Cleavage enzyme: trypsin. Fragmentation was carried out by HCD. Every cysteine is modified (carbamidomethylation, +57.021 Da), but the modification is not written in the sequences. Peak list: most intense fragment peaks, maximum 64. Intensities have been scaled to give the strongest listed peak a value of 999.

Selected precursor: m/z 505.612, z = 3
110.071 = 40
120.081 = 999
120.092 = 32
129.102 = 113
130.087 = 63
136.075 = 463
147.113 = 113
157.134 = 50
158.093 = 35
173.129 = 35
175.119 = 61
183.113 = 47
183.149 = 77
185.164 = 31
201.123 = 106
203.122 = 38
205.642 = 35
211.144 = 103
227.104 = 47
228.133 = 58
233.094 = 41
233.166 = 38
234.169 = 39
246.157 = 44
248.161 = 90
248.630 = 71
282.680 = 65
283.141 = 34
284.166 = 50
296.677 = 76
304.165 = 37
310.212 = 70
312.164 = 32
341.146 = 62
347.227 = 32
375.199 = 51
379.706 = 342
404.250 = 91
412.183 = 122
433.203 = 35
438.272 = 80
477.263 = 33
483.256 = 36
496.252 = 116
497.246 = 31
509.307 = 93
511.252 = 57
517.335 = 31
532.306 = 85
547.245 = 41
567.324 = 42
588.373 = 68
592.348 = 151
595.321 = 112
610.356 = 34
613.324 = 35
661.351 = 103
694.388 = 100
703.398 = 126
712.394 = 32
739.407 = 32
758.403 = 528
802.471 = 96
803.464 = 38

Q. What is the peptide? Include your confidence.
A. PLVQATFPENAVTK
How sure: 0.99

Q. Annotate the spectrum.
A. {"imm F": 120.08, "y7": 758.40, "y7^2": 379.71, "b6-H2O": 592.35, "internal PENA": 412.18, "y1": 147.11, "y1-H2O": 129.10, "y4-NH3^2": 201.12, "y6": 661.35, "b2": 211.14, "b5": 509.31, "y2": 248.16, "y5": 532.31, "b4": 438.27, "a2": 183.15, "b3": 310.21, "y1-NH3": 130.09, "internal PEN": 341.15, "internal VQ": 228.13, "internal PENAV": 511.25, "internal PE": 227.10, "b6": 610.36, "b7-H2O": 739.41, "y3": 347.23}

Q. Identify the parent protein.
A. Ankyrin-1 (ANK1, P16157, Homo sapiens), residues 1089 to 1102; the same sequence is also encoded elsewhere (other genes: 1).